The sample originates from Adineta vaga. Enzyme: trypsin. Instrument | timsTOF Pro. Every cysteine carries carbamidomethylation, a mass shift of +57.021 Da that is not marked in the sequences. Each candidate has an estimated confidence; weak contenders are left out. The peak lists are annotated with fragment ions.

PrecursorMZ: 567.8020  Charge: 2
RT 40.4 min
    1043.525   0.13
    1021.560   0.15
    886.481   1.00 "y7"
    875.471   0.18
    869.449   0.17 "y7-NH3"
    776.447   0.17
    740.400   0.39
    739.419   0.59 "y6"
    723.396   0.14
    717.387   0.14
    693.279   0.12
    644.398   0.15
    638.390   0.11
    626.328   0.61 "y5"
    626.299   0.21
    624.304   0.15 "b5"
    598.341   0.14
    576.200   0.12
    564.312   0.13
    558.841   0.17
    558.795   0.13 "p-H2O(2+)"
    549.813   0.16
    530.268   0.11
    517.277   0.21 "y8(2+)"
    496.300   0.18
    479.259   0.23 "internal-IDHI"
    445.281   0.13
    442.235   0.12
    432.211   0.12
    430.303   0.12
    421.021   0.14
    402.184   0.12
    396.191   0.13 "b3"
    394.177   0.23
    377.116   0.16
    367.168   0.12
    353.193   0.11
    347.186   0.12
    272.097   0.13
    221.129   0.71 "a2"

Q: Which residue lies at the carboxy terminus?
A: Lysine (K)

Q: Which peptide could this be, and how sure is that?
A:
- TFFIDHINK - firm, 98%

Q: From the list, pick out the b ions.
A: b3 and b5.

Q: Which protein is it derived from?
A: E3 ubiquitin-protein ligase (QVE165_LOCUS27297, A0A814YDS2, Adineta steineri), residues 298 to 306; it is shared, with other genes numbering 5.

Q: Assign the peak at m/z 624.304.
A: The signal at m/z 624.304 corresponds to b5, namely the first 5 residues (TFFID), charge 1+.

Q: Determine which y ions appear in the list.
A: y5, y6, y7 and y8.